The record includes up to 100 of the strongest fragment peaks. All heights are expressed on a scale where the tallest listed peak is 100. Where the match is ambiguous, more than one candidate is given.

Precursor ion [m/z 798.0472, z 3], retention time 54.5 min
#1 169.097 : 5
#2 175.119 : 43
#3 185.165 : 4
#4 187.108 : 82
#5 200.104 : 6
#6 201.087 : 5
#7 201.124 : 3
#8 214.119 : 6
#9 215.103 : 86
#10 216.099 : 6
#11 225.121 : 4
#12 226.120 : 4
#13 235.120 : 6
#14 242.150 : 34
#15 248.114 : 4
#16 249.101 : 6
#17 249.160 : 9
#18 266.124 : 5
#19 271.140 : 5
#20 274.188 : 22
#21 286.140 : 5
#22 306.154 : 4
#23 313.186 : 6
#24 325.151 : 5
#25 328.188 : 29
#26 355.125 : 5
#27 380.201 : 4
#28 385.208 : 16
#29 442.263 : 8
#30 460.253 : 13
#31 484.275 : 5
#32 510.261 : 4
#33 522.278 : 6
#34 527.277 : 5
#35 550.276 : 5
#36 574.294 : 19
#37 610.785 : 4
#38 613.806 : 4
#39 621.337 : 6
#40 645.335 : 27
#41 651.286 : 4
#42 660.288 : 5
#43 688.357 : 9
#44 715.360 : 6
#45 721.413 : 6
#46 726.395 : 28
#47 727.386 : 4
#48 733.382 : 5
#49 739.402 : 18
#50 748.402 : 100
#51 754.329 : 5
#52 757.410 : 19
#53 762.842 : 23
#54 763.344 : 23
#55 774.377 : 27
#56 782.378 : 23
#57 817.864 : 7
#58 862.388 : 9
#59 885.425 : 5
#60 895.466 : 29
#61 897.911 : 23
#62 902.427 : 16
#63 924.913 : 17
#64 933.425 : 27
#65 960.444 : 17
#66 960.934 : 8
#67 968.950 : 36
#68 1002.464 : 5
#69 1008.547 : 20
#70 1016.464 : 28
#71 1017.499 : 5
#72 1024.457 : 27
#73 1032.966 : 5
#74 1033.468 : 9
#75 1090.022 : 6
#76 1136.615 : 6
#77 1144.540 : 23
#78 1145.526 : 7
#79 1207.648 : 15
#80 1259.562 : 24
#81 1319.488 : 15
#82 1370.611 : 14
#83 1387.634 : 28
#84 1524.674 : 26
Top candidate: DVLQAAAAQHQDQNQEANGEVR 0.99
Calculated mass: 2391.1163 Da | Precursor error: +1.4 ppm | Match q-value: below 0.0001 | Observed mass: 2391.120 Da | Order taken from the database: D1-V2, A8-Q9, G19-E20
Fragment annotation:
- y_1, 175.119
- a_2, 187.108
- QA internal, 200.104
- EA internal, 201.087
- AAA internal, 214.119
- b_2, 215.103
- LQ internal, 242.150
- QH internal, 266.124
- QAA internal, 271.140
- y_2, 274.188
- GEV internal, 286.140
- LQA internal, 313.186
- b_3, 328.188
- y_4, 460.253
- b_5-17, 510.261
- b_5, 527.277
- y_5, 574.294
- y_6, 645.335
- y_13-17^2+, 754.329
- y_13^2+, 762.842
- y_13^2+ M+1, 763.344
- y_7, 774.377
- y_14-18^2+, 817.864
- y_15^2+, 862.388
- y_16^2+, 897.911
- y_8, 902.427
- y_17-17^2+, 924.913
- y_17^2+, 933.425
- y_18-17^2+, 960.444
- y_18^2+, 968.950
- y_9, 1016.464
- y_19-17^2+, 1024.457
- y_19^2+, 1032.966
- y_19^2+ M+1, 1033.468
- y_10, 1144.540
- y_11, 1259.562
- y_12-17, 1370.611
- y_12, 1387.634
- y_13, 1524.674
Further peaks fit a co-eluting peptide: SSSQAQILSTQYQR, 2+, precursor 798.90. Ions: y_6 782.378, y_7 895.466, y_8 1008.547, y_9 1136.615, y_10 1207.648

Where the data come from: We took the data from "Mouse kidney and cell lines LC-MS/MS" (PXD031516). Sample from Mus musculus. Sample details: genotype: wild type. The proteins underwent trypsin digestion. Fragmented using HCD.